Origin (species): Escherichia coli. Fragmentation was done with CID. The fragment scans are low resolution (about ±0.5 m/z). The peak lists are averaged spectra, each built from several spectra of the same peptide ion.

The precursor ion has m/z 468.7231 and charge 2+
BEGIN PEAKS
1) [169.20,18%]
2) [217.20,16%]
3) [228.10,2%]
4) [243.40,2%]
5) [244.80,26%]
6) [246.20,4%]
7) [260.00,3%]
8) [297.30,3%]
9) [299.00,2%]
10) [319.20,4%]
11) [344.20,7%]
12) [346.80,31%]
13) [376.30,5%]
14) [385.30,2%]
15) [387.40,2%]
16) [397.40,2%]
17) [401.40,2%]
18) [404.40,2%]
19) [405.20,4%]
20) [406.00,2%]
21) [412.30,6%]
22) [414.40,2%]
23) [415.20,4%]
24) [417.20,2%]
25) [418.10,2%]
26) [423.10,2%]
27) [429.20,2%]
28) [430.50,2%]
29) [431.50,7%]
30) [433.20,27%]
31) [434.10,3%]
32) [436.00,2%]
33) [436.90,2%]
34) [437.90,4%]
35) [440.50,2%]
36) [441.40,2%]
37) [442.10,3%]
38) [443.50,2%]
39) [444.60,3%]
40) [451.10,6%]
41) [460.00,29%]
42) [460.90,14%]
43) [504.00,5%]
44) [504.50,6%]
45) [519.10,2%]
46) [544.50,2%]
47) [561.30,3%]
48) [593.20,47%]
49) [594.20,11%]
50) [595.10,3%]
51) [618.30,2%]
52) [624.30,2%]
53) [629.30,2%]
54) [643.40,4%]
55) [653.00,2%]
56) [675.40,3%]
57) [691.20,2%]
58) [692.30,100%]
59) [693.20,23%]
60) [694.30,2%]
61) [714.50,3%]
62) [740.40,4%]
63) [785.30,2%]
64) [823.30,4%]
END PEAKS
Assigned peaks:
692.30  y7
593.20  y6
346.80  y7++
460.00  precursor-H2O++
433.20  y5
693.20  y7 M+1
217.20  a2 or y5++
594.20  y6 M+1
344.20  b3
415.20  y5-H2O
823.30  y8
319.20  y3
434.10  y5 M+1
561.30  b5
618.30  b6
Leading candidate: LMVC[Carbamidomethyl]GGGSR
Confidence: 99%
Formula: C36H65N13O12S2
Explained intensity: 62%
Taxon: Escherichia coli
Order taken from the database: G7-R9